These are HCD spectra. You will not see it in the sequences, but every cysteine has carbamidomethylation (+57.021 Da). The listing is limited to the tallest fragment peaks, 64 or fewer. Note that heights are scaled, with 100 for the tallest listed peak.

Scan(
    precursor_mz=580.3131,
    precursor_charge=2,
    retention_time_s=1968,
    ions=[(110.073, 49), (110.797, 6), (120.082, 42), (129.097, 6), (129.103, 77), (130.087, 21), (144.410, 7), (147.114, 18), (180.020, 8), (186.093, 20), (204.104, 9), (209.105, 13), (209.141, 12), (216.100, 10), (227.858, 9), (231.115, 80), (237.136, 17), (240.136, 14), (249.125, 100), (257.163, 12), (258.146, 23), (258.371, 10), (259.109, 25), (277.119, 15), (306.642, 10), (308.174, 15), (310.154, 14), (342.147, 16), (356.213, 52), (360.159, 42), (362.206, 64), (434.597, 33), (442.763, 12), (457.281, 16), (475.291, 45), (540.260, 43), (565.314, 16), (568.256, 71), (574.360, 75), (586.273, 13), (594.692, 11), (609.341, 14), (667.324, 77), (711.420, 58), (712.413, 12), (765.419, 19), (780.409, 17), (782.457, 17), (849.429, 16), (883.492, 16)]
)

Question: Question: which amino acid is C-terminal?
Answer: Lysine (K).

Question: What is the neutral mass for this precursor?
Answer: Take the m/z, subtract 1.00728, multiply what remains by 2, and you get 1158.612 Da.

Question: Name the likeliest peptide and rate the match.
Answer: EFTAHVLSQK
Confidence in the match: high

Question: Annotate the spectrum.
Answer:
110.073	imm(H)
120.082	imm(F)
129.103	y1-H2O
130.087	y1-NH3
147.114	y1
209.105	int(AH)
209.141	int(HV-CO)
216.100	int(SQ)
237.136	int(HV)
249.125	a2
257.163	y2-H2O
258.146	y2-NH3
259.109	b2-H2O
277.119	b2
308.174	int(AHV)
310.154	int(TAH)
356.213	y6++
360.159	b3-H2O
362.206	y3
457.281	y4-H2O
475.291	y4
568.256	b5-H2O
574.360	y5
667.324	b6-H2O
711.420	y6
780.409	b7-H2O
782.457	y7